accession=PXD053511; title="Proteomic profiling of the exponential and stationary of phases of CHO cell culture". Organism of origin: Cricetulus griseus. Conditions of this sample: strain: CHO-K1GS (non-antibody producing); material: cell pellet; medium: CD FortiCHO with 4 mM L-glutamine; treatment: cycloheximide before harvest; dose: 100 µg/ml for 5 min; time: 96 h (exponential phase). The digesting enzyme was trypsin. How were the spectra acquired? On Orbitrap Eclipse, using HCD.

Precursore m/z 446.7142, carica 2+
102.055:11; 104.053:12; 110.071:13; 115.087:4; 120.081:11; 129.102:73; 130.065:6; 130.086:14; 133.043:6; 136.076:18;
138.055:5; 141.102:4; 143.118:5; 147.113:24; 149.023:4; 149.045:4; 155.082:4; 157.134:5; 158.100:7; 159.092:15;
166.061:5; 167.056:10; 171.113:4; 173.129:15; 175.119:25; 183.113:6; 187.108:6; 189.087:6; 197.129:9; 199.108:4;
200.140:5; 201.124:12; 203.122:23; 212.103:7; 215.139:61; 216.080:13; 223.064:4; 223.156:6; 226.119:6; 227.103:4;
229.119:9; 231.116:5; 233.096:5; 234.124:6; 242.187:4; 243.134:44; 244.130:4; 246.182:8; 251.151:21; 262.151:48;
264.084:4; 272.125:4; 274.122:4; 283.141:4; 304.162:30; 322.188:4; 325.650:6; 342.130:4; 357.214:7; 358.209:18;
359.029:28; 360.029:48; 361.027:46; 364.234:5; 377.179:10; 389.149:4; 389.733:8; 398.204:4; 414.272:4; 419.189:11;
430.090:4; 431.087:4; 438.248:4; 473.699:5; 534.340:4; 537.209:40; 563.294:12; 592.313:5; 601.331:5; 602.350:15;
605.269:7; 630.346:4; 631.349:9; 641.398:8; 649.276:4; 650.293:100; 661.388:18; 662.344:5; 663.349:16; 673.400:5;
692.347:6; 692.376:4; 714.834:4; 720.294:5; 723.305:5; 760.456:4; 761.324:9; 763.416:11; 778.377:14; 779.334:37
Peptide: LELC(+57.02)DSR
Assignment confidence: 0.99
Modified residues: carbamidomethylation on C4
Calculated mass: 891.4120 Da
Intensity explained: 32%
Measured neutral mass: 891.414 Da
Peak identities:
175.12: y1
262.15: y2
377.18: y3
537.21: y4
650.29: y5
325.65: y5^2
779.33: y6
243.13: b2
761.32: y6-H2O
215.14: a2
389.15: internal LC(+57.02)D
102.06: Imm-E
133.04: Imm-C(cam)